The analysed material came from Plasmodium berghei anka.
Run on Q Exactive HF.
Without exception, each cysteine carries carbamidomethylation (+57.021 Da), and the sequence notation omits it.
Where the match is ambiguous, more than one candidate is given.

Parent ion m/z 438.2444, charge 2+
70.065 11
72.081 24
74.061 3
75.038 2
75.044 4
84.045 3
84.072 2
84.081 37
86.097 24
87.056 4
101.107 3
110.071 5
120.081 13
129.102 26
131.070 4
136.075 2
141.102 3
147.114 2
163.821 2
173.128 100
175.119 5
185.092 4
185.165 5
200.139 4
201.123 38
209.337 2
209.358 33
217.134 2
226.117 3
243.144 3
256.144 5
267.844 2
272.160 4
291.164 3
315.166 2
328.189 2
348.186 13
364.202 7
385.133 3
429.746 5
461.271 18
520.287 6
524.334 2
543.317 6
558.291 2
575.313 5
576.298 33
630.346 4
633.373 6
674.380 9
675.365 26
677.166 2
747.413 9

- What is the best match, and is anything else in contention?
  SLVN(deam)LSNK
Confidence: 99%

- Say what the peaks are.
  72.081 → V immonium
84.081 → K-NH3 immonium
86.097 → L/I immonium
87.056 → N immonium
101.107 → K immonium
129.102 → y1-H2O
147.114 → y1
173.128 → a2
201.123 → b2
243.144 → y2-H2O
315.166 → int(LSN)
328.189 → int(LVN(deam))
348.186 → y3
461.271 → y4
558.291 → y5-H2O
576.298 → y5
675.365 → y6

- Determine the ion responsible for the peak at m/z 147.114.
  The peak at m/z 147.114 belongs to y1, i.e. the last residue (K), charge 1+.

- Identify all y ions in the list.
  y1, y3, y4, y5 and y6.